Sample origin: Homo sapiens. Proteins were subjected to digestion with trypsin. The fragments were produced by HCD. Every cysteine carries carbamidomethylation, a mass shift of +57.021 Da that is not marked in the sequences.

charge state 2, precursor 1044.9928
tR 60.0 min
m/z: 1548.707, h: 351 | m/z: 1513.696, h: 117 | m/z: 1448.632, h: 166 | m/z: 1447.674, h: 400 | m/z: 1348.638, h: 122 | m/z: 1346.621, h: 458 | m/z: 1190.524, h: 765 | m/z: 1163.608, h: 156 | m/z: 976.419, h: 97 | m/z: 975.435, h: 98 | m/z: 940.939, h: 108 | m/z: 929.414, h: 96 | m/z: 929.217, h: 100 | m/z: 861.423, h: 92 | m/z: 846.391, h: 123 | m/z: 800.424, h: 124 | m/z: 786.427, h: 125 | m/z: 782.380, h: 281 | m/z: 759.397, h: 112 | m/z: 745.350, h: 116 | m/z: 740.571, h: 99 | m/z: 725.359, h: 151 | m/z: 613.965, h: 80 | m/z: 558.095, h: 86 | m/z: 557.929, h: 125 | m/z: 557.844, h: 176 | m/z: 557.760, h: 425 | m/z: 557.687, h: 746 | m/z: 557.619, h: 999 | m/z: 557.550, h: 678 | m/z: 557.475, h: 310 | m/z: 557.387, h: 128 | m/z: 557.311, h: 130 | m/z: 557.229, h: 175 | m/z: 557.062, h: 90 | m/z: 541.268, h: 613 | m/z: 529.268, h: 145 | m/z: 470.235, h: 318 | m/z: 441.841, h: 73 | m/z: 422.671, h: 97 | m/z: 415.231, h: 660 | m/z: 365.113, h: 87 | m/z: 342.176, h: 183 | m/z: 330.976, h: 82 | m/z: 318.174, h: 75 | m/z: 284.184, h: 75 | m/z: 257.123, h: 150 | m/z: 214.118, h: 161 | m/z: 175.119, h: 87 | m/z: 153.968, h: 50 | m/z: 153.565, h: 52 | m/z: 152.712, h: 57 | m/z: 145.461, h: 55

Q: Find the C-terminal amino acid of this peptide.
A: K = lysine.

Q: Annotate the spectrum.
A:
318.17	y(3)
415.23	y(4)
529.27	y(5)
745.35	y(7)
846.39	y(8)
975.44	y(9)
1190.52	y(11)
1346.62	y(13)
1447.67	y(14)
1548.71	y(15)
214.12	b(2)
342.18	b(3)
470.24	b(4)
541.27	b(5)
929.41	y(18)-H2O²⁺
725.36	b(7)-H2O
782.38	b(8)-H2O
257.12	int QQ

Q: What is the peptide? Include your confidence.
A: [+43.0058]-GIQQATTGVSQETSENPGNK
Chance of being right: 0.99
Runners-up: -